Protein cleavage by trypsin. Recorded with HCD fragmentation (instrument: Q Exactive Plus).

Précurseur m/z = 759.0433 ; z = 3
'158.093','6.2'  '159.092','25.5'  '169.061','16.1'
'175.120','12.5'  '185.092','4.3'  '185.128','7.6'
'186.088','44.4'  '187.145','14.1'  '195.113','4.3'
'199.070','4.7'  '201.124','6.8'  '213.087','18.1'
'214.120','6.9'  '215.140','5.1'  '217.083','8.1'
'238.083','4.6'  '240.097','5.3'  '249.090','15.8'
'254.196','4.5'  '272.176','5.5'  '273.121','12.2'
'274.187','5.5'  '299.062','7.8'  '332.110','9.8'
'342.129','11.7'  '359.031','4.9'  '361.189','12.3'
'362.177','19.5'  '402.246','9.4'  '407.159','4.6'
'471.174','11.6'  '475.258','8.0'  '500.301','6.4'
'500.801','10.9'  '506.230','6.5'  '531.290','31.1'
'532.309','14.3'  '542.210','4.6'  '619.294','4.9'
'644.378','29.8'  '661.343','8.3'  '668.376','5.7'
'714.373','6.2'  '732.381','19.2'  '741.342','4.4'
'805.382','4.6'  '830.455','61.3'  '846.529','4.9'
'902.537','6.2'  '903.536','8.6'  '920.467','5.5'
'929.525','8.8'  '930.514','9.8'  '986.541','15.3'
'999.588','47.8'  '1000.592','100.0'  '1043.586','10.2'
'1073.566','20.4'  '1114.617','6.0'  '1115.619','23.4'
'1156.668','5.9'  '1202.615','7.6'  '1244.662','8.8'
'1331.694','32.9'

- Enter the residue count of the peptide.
  Peptide length = 19 residues.

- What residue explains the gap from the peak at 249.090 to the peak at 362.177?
  The spacing of 113.087 matches leucine or isoleucine (L/I), whose residue mass is 113.084.

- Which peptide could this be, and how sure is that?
  TM(+15.99)ILWAPDEESGVWLEQVR
Conf.: 0.99

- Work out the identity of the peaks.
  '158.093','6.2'[y1-NH3]  '159.092','25.5'[imm(W)]  '169.061','16.1'[unassigned]
'175.120','12.5'[y1]  '185.092','4.3'[b2-CH4SO]  '185.128','7.6'[unassigned]
'186.088','44.4'[unassigned]  '187.145','14.1'[unassigned]  '195.113','4.3'[unassigned]
'199.070','4.7'[unassigned]  '201.124','6.8'[unassigned]  '213.087','18.1'[unassigned]
'214.120','6.9'[unassigned]  '215.140','5.1'[unassigned]  '217.083','8.1'[unassigned]
'238.083','4.6'[unassigned]  '240.097','5.3'[unassigned]  '249.090','15.8'[b2]
'254.196','4.5'[unassigned]  '272.176','5.5'[unassigned]  '273.121','12.2'[unassigned]
'274.187','5.5'[y2]  '299.062','7.8'[unassigned]  '332.110','9.8'[unassigned]
'342.129','11.7'[int(PDE)]  '359.031','4.9'[unassigned]  '361.189','12.3'[unassigned]
'362.177','19.5'[b3]  '402.246','9.4'[y3]  '407.159','4.6'[unassigned]
'471.174','11.6'[int(PDEE)]  '475.258','8.0'[b4]  '500.301','6.4'[unassigned]
'500.801','10.9'[unassigned]  '506.230','6.5'[unassigned]  '531.290','31.1'[y4]
'532.309','14.3'[unassigned]  '542.210','4.6'[unassigned]  '619.294','4.9'[unassigned]
'644.378','29.8'[y5]  '661.343','8.3'[b5]  '668.376','5.7'[b6-CH4SO]
'714.373','6.2'[b6-H2O]  '732.381','19.2'[b6]  '741.342','4.4'[unassigned]
'805.382','4.6'[unassigned]  '830.455','61.3'[y6]  '846.529','4.9'[unassigned]
'902.537','6.2'[unassigned]  '903.536','8.6'[unassigned]  '920.467','5.5'[unassigned]
'929.525','8.8'[y7]  '930.514','9.8'[unassigned]  '986.541','15.3'[y8]
'999.588','47.8'[unassigned]  '1000.592','100.0'[unassigned]  '1043.586','10.2'[unassigned]
'1073.566','20.4'[y9]  '1114.617','6.0'[unassigned]  '1115.619','23.4'[unassigned]
'1156.668','5.9'[unassigned]  '1202.615','7.6'[y10]  '1244.662','8.8'[unassigned]
'1331.694','32.9'[unassigned]

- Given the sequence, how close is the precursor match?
  m/z (calc) = 759.0403; error = +4.0 ppm.

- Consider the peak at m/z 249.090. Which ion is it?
  The m/z 249.090 peak is b2, meaning the first 2 residues (TM), charge 1+.